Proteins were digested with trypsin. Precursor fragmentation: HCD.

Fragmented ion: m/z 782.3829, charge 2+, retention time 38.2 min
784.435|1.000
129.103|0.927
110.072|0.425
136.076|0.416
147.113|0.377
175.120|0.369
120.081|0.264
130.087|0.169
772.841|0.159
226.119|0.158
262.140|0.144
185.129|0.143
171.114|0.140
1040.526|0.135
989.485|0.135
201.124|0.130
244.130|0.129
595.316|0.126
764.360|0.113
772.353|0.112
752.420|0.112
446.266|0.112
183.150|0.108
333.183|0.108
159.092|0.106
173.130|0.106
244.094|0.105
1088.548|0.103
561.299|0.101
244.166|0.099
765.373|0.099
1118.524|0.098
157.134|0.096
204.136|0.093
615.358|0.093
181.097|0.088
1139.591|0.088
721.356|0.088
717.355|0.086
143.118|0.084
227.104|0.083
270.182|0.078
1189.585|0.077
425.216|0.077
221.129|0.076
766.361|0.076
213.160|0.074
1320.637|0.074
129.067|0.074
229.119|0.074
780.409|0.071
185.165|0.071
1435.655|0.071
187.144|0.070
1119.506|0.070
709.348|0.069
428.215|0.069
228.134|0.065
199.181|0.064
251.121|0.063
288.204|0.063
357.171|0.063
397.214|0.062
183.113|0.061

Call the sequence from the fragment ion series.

The precursor at m/z 782.3829, charge 2+, has a neutral mass of 1562.751 Da.

y ions in order from the C-terminus, measured from water plus a proton (19.018):
y1 147.113: +128.095 = K
y2 262.140: +115.027 = D
y3 333.183: +71.043 = A
y4 446.266: +113.083 = L/I
y 989.485: +543.219 = an unresolved gap
y 1088.548: +99.063 = V
y 1189.585: +101.037 = T
y 1320.637: +131.052 = M
y 1435.655: +115.018 = D
Step from the last y ion to MH+: 128.10 = K

Putting the steps together: KDMTV[543.219]LADK. This is not a full sequence. L is written for L/I.

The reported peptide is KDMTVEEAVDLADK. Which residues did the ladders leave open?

- EEAVD: calculated 543.218, observed 543.219
Total: 1562.750 Da calculated, 1562.751 Da from the precursor.

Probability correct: 0.99
Labelled peaks: 147.113 y1, 262.140 y2, 333.183 y3, 446.266 y4, 989.485 y9, 1088.548 y10, 1189.585 y11, 1320.637 y12, 1435.655 y13, 244.130 b2, 1118.524 b10, 129.103 y1-H2O, 130.087 y1-NH3, 226.119 b2-H2O, 227.104 b2-NH3